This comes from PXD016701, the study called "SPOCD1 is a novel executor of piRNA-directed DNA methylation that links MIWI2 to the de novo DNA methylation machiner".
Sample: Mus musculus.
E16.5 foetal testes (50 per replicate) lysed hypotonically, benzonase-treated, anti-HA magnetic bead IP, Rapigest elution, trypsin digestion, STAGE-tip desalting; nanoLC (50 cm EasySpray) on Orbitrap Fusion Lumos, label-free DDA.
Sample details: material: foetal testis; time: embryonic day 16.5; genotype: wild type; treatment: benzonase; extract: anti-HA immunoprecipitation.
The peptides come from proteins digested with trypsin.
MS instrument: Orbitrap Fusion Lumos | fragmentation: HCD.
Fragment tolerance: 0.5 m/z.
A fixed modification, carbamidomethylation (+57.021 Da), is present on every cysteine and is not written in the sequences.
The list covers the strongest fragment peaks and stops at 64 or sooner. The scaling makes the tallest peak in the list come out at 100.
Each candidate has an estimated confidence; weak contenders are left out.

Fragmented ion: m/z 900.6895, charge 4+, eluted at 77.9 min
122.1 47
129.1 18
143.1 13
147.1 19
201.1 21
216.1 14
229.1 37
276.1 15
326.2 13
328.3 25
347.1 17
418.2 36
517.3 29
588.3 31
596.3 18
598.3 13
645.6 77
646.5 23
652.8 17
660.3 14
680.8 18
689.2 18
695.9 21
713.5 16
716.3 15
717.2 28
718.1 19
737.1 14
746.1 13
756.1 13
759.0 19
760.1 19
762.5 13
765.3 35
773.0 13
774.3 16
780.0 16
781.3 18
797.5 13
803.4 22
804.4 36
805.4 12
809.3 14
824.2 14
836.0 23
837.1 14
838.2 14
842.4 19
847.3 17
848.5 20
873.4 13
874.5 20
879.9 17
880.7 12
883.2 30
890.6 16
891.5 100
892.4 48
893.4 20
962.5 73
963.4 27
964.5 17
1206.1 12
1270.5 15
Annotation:
147.1 → y1+ +K
276.1 → y2+ +E
347.1 → y3+ +A
418.2 → y4+ +A
517.3 → y5+ +V
588.3 → y6+ +A
804.4 → y8+ +SE
891.5 → y9+ +S
962.5 → y10+ +A
645.6 → y13++ +PMV
695.9 → y14++ +T
129.1 → b2+ +GA
216.1 → b3+ +S
596.3 → b12++
652.8 → b13++ +L
847.3 → b25+++
873.4 → y9-H2O+
805.4 → y8+ isotope
892.4 → y9+ isotope
963.4 → y10+ isotope
Sequences that fit:
  GASCSGEEEGARLPEGKPVQVATPMVASSEAVAAEK, confident
Error: +1.3 ppm
Share of listed intensity explained: 44%
Bond coverage: 16 of 35
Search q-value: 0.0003
Protein match: Rab11 family-interacting protein 5 (Rab11fip5, Q8R361)
Residues: 412-447
Order not shown by the fragments: G1-A2, C4-R12, P14-A22, P24-M25, S29-E30